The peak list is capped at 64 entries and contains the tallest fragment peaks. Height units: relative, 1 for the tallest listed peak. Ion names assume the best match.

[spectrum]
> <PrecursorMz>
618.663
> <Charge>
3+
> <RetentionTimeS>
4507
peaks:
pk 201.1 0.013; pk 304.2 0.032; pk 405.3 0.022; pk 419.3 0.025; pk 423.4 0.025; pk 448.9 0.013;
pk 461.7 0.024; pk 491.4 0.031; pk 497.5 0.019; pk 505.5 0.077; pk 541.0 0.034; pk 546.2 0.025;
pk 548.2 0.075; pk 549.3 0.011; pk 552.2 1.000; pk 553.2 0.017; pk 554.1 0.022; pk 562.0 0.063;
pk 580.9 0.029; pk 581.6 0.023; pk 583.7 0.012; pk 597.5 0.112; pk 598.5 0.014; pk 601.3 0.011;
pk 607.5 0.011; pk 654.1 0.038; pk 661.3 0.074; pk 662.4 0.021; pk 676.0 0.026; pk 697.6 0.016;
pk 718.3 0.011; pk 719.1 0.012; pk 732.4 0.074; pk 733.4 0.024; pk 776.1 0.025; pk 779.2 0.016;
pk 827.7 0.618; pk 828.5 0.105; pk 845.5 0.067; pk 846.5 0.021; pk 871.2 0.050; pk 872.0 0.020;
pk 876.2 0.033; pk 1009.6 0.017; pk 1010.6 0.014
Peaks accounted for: 552.2 -> y14+++ | 827.7 -> y14++ | 597.5 -> b11++ | 505.5 -> b9++ | 548.2 -> y4 | 661.3 -> y5 | 732.4 -> y6 | 845.5 -> y7 | 562.0 -> b10++ | 871.2 -> y15++ | 654.1 -> b12++ | 304.2 -> y2 | 419.3 -> y3 | 776.1 -> b14++ | 423.4 -> y7++ | 733.4 -> y6 isotope | 846.5 -> y7 isotope | 662.4 -> y5 isotope | 1009.6 -> b9 | 1010.6 -> b9 isotope | 201.1 -> b2 | 549.3 -> y4 isotope
Candidates, best first:
1. ISPYLQHAVIAIEDER [99%]
Modifications: none
Molecular formula: C83H132N22O26
Calculated mass: 1852.9683 Da
Share of listed intensity explained: 82%
Backbone bonds with an ion: 8 of 15
Neutral mass: 1852.967 Da
Order not shown by the fragments: P3-V9, E15-R16

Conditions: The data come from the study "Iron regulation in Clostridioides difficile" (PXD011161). organism=Clostridioides difficile 050-P50-2011. Recorded for this sample: material: cells (cytoplasmic proteome); genotype: wild type; treatment: high iron; dose: 15 µM iron; time: exponential growth phase; medium: Clostridium difficile minimal medium (CDMM). The proteins had been digested by trypsin. Acquisition: CID on LTQ Orbitrap Elite. Low-resolution MS/MS; allow 0.5 m/z on fragment masses.